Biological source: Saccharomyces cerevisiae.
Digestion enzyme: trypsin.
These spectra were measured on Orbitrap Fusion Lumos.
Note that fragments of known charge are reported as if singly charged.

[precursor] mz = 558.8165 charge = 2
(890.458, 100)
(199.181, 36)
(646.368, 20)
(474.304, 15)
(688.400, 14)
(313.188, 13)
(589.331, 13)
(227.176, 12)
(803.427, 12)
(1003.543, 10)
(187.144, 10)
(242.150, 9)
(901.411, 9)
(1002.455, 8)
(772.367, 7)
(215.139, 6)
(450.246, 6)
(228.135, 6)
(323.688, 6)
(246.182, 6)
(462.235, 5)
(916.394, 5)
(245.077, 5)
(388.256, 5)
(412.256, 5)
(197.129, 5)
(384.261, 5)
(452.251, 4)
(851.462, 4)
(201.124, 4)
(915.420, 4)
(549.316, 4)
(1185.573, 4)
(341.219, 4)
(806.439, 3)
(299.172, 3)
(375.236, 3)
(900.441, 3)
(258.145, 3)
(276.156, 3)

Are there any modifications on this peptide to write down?
Nope.

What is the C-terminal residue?
R = arginine.

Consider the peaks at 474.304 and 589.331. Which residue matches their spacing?
Here the gap is 115.027, a match for aspartate (D) with its residue mass of 115.027.

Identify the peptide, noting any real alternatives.
* LLSDVDVSIR - 99%

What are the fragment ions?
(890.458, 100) y8
(199.181, 36) a2
(646.368, 20) n/a
(474.304, 15) y4
(688.400, 14) y6
(313.188, 13) n/a
(589.331, 13) y5
(227.176, 12) b2
(803.427, 12) y7
(1003.543, 10) y9
(187.144, 10) n/a
(242.150, 9) n/a
(901.411, 9) n/a
(1002.455, 8) n/a
(772.367, 7) n/a
(215.139, 6) n/a
(450.246, 6) n/a
(228.135, 6) n/a
(323.688, 6) n/a
(246.182, 6) n/a
(462.235, 5) n/a
(916.394, 5) n/a
(245.077, 5) n/a
(388.256, 5) n/a
(412.256, 5) n/a
(197.129, 5) n/a
(384.261, 5) n/a
(452.251, 4) n/a
(851.462, 4) n/a
(201.124, 4) int(LS)
(915.420, 4) n/a
(549.316, 4) n/a
(1185.573, 4) n/a
(341.219, 4) n/a
(806.439, 3) n/a
(299.172, 3) n/a
(375.236, 3) y3
(900.441, 3) n/a
(258.145, 3) n/a
(276.156, 3) n/a

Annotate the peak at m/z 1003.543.
mz=1003.543; ion=y9; description=the last 9 residues (LSDVDVSIR), charge 1+

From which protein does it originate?
AP-3 complex subunit delta (APL5, Q08951), residues 359 to 368.